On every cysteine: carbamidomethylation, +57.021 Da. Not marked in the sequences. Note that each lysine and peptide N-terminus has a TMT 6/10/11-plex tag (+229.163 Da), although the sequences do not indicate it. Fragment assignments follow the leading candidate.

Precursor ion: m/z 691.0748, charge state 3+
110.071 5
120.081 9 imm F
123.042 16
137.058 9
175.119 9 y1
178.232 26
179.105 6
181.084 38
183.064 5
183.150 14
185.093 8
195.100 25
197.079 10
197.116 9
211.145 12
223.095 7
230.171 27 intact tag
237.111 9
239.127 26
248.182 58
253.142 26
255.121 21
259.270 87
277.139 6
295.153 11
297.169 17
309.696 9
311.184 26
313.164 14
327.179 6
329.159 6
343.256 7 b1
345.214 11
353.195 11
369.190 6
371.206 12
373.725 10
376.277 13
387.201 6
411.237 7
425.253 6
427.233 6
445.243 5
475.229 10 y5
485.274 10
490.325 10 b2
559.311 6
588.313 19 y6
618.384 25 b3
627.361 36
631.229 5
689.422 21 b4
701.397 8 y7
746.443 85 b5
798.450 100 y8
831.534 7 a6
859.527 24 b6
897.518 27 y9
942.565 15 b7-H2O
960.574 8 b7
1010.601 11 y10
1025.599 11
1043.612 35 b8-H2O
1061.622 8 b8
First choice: LFQAGLTTIVPIIGGGER (99%)
Mods: only the fixed ones; Molecular formula: C92[13C]4H160N23[15N]O26; Monoisotopic mass: 2070.2040 Da; Precursor mass error: -0.7 ppm; Bond coverage: 14 of 17; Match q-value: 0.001; Source protein: Global transcriptional regulator CodY (codY, P39779); Location: 105-122; Peptide ends: one end was not made by the enzyme

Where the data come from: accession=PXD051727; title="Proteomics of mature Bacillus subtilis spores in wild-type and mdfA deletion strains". The origin of the sample is Bacillus subtilis PY79. Conditions of this sample: strain: PY79; material: mature spores; extract: high pH reversed-phase peptide fraction; fraction: 8. For digestion, trypsin was used. Instrument for these spectra: Orbitrap Fusion.